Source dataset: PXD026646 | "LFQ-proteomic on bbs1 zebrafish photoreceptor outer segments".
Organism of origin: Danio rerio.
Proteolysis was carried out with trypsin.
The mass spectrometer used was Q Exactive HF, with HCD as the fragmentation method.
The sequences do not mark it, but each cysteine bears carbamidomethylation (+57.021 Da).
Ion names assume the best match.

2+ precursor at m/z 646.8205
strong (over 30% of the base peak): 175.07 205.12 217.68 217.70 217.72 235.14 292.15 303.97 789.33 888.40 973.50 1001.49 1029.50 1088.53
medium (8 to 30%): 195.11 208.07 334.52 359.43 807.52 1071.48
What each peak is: 175.07 = internal SS, 205.12 = y2, 292.15 = y3, 789.33 = b7, 888.40 = b8, 1001.49 = b9, 1071.48 = b10-NH3, 1088.53 = b10
Rank 1: ERESTGEVLSSV (0.90)
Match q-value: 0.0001; Protein: Aquaporin-4 (aqp4, A0AB13A8Z8); Residues: 309-320; Taxon: Danio rerio; Observed mass: 1291.626 Da; Order not shown by the fragments: E1-E7, S11-V12